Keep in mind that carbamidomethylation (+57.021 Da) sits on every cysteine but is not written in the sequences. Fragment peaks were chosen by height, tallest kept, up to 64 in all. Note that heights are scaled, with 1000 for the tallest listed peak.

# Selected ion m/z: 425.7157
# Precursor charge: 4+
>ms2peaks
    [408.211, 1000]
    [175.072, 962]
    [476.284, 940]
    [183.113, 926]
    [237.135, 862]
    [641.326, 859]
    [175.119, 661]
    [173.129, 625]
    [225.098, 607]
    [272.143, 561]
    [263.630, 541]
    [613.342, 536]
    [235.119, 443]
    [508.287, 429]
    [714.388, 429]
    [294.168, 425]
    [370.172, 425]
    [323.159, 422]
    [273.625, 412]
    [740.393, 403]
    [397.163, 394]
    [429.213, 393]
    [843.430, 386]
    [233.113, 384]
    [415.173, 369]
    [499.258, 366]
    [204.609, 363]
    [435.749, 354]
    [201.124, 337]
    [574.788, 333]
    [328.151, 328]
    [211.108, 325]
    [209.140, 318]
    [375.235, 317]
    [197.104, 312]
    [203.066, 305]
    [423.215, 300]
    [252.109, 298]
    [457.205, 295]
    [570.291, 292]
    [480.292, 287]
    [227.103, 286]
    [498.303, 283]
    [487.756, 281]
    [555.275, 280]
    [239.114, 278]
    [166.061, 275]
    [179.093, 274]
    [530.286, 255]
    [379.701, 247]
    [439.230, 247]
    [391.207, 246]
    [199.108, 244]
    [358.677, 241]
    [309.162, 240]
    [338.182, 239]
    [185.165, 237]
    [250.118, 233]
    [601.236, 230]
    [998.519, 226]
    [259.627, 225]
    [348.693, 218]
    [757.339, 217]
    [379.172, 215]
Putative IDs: {"DSLVHSSPHVALSHVD": 0.99}
Modified residues: none
Formula: C73H114N22O25
Calculated mass: 1698.8325 Da
Precursor mass error: +0.7 ppm
Explained intensity: 21%
Bond coverage: 11 of 15
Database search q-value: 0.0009
Peak identities: a2 175.072 | y6 641.326 | y3 370.172 | y7 740.393 | y12+++ 429.213 | y2 233.113 | y11++ 574.788 | b2 203.066 | y4 457.205 | y5 570.291 | y9++ 487.756 | y8++ 439.230 | LSH internal 338.182

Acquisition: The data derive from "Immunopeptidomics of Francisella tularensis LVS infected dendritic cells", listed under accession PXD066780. Note that the peptides were measured with no protease digestion. Acquisition instrument: Q Exactive.